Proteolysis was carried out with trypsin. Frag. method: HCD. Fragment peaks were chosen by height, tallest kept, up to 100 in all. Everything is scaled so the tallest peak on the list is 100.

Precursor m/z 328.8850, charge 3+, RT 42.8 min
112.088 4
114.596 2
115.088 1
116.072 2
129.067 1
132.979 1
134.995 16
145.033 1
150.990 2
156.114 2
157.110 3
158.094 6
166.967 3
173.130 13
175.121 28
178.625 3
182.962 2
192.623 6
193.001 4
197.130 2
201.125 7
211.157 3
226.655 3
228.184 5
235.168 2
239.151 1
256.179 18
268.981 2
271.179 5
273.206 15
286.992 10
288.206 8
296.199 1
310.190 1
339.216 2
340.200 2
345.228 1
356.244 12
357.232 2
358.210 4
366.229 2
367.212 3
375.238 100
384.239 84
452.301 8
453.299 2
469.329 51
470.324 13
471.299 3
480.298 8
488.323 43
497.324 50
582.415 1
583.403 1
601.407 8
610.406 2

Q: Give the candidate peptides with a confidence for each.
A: {"RVQILSLR": "confident, 99%"}

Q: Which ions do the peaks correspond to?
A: 375.24 y_3; 384.24 b_3; 469.33 a_4; 497.32 b_4; 488.32 y_4; 175.12 y_1; 256.18 b_2; 173.13 LS-CO internal; 356.24 a_3; 601.41 y_5; 288.21 y_2; 480.30 b_4-NH3; 201.13 LS internal; 158.09 y_1-NH3; 192.62 b_3 2+; 228.18 a_2; 271.18 y_2-NH3; 358.21 y_3-NH3; 112.09 immonium R-NH3; 367.21 b_3-NH3; 157.11 y_1-H2O; 471.30 y_4-NH3; 366.23 b_3-H2O; 357.23 y_3-H2O; 610.41 b_5; 239.15 b_2-NH3; 583.40 y_5-H2O; 582.42 a_5

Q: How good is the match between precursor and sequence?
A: That is an error of +9.3 ppm, since the calculated m/z is 328.8819.

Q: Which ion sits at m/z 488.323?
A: mz=488.323; ion=y_4; description=the last 4 residues (LSLR), charge 1+

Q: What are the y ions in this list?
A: y1, y2, y3, y4 and y5.

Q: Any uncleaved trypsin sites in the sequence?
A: The chain stayed uncut after R1, which makes 1.